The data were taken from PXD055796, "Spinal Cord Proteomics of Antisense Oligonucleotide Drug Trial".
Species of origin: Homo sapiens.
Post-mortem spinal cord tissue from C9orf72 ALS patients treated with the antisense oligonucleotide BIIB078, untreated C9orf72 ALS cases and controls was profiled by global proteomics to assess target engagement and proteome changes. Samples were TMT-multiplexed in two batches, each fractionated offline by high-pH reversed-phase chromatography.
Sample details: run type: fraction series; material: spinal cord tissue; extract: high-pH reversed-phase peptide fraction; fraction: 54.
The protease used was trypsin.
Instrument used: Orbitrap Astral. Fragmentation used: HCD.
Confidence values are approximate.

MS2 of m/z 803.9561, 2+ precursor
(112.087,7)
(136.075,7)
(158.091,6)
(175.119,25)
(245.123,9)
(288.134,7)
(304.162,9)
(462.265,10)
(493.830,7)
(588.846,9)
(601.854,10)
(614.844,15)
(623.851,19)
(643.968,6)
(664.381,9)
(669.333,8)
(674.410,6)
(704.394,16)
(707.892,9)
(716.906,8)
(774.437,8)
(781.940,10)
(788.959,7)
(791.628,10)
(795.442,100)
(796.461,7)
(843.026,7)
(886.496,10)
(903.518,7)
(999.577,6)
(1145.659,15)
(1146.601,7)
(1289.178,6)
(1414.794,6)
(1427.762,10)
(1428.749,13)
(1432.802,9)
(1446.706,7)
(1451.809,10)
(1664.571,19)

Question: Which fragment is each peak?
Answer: 112.087 -> R-NH3 immonium, 158.091 -> y1-NH3, 175.119 -> y1, 245.123 -> y2-NH3, 462.265 -> y4, 614.844 -> b8-H2O++, 623.851 -> b8++, 664.381 -> b9-H2O++, 704.394 -> y6, 707.892 -> b10-H2O++, 716.906 -> b10++, 795.442 -> precursor-NH3++, 886.496 -> b5-NH3, 903.518 -> b5, 999.577 -> b6-NH3, 1145.659 -> b7, 1146.601 -> y10, 1414.794 -> b10-H2O, 1432.802 -> b10

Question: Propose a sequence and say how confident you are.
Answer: [+304.2071]-RLEAELETVSR
Reliability: very strong, 99%

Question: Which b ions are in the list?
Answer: b5, b7, b8 and b10.